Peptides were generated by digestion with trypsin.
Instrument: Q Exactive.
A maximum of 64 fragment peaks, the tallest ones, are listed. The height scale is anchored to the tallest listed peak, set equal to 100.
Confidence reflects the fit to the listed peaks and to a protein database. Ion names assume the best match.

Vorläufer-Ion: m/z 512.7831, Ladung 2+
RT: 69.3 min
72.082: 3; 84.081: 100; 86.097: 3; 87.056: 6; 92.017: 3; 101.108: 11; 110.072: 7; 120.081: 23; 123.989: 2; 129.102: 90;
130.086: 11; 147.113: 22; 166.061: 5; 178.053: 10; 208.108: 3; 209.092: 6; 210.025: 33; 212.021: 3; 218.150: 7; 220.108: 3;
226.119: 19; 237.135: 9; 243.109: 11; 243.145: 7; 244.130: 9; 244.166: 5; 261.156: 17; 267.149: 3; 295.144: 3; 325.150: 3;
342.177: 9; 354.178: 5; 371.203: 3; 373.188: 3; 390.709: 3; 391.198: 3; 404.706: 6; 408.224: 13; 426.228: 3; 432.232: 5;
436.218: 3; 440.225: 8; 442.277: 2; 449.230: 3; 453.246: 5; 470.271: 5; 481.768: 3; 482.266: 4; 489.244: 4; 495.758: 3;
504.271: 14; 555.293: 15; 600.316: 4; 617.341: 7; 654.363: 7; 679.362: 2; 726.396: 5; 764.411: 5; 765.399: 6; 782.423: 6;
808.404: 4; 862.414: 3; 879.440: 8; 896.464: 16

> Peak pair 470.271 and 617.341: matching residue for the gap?
It works out to 147.070, which fits phenylalanine (F) (residue mass 147.068).

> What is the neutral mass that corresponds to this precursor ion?
The value is 1023.552 Da, the product of (m/z − 1.00728) and 2.

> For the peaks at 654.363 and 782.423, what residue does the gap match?
Between the peaks lies a gap of 128.060, matching glutamine (Q), for which the residue mass is 128.059.

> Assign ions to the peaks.
- y1, 147.113
- y2, 261.156
- y3, 408.224
- y4, 555.293
- y5, 654.363
- y6, 782.423
- y7, 896.464
- b2, 243.145
- b3, 371.203
- b4, 470.271
- b5, 617.341
- b6, 764.411
- y1-H2O, 129.102
- y1-NH3, 130.086
- y2-NH3, 244.130
- y3-NH3, 391.198
- y6-NH3, 765.399
- y7-NH3, 879.440
- y7-NH3++, 440.225
- b2-NH3, 226.119
- b3-NH3, 354.178
- b4-NH3, 453.246
- b5-NH3, 600.316
- a1, 101.108
- a4, 442.277
- precursor-NH3++, 504.271
- int. NQV, 342.177
- int. NQVF, 489.244
- imm. V, 72.082
- imm. K-NH3, 84.081
- imm. N, 87.056
- imm. F, 120.081

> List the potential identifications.
KNQVFFNK 99%

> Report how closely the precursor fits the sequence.
That is an error of +1.4 ppm, since the calculated m/z is 512.7824.

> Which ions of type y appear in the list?
y1, y2, y3, y4, y5, y6 and y7.